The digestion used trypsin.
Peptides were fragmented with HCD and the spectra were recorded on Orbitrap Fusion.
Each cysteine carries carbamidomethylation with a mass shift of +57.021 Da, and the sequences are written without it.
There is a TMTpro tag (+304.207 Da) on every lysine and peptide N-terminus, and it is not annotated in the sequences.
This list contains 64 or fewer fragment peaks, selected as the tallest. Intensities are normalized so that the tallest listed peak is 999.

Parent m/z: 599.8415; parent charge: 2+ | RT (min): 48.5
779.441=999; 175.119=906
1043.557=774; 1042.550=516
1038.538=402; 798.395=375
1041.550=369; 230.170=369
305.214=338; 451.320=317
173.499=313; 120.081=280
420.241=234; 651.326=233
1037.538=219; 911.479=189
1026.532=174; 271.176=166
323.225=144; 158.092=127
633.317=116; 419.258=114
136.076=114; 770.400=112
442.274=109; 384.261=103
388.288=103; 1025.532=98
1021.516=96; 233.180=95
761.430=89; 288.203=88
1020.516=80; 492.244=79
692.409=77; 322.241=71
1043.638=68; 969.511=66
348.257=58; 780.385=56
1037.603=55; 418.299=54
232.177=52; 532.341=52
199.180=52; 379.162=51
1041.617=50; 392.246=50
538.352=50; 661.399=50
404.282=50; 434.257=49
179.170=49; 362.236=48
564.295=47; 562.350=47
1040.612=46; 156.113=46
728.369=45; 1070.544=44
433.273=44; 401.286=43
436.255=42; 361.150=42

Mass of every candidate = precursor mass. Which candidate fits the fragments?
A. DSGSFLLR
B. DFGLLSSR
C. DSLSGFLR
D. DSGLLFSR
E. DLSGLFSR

A, DSGSFLLR.

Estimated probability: 99%
Ion assignments: y7+ (779.441) | y1+ (175.119) | b5+ (798.395) | tag ion (305.214) | immonium F (120.081) | b1+ (420.241) | b4+ (651.326) | b6+ (911.479) | y2-NH3+ (271.176) | y1-NH3+ (158.092) | b4-H2O+ (633.317) | a5+ (770.400) | y3-NH3+ (384.261) | y7-H2O+ (761.430) | y2+ (288.203) | y6+ (692.409) | b5-H2O+ (780.385) | int(SGSF) (379.162) | a1+ (392.246) | b3+ (564.295) | y3+ (401.286)